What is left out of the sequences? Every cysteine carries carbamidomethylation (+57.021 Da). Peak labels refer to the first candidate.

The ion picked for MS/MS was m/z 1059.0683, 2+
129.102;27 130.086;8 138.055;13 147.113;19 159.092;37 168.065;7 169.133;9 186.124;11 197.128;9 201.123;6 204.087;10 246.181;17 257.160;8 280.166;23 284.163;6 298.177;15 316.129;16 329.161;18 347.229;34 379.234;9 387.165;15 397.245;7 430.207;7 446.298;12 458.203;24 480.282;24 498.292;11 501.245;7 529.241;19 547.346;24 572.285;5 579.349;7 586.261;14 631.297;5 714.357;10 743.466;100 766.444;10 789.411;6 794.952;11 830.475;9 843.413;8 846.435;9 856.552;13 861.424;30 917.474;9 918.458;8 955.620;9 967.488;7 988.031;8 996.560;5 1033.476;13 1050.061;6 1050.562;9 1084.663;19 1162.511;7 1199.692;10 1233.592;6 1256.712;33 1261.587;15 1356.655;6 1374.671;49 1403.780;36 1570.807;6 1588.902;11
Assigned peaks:
m/z 129.102: y1-18
m/z 130.086: y1-17
m/z 147.113: y1
m/z 159.092: W immonium
m/z 169.133: internal PV-28
m/z 186.124: internal GK
m/z 197.128: internal PV
m/z 201.123: internal VT
m/z 246.181: y2
m/z 257.160: internal AGK
m/z 280.166: internal PVT-18
m/z 298.177: internal PVT
m/z 316.129: internal WE
m/z 329.161: b3
m/z 347.229: y3
m/z 387.165: internal AWE
m/z 397.245: internal PVTV
m/z 430.207: a4
m/z 446.298: y4
m/z 458.203: b4
m/z 498.292: internal PVTVT
m/z 501.245: a5
m/z 529.241: b5
m/z 547.346: y5
m/z 586.261: b6
m/z 631.297: b12^2
m/z 714.357: b7
m/z 743.466: y7
m/z 766.444: y14^2
m/z 794.952: y15^2
m/z 830.475: y16^2
m/z 843.413: b8-18
m/z 856.552: y8
m/z 861.424: b8
m/z 955.620: y9
m/z 988.031: y18^2
m/z 1033.476: b10
m/z 1050.061: precursor-18^2
m/z 1050.562: precursor-17^2
m/z 1084.663: y10
m/z 1162.511: b11
m/z 1199.692: y11
m/z 1233.592: a12
m/z 1256.712: y12
m/z 1261.587: b12
m/z 1356.655: b13-18
m/z 1374.671: b13
m/z 1403.780: y13
m/z 1588.902: y15
Best candidate: AAWEAGKFGN[Deamidated]EVIPVTVTVK
How sure: 99%
Formula: C98H153N23O29; Calculated mass: 2116.1205 Da; Precursor error: +0.8 ppm; Bond coverage: 17 of 19; Protein: Acetyl-CoA acetyltransferase, mitochondrial (ACAT1, P24752); Location: 224-243; Species: Homo sapiens; Neutral mass: 2116.122 Da

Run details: Species of origin: Homo sapiens. Recorded for this sample: material: ejaculated spermatozoa. For digestion, trypsin was used. Fragmented by HCD.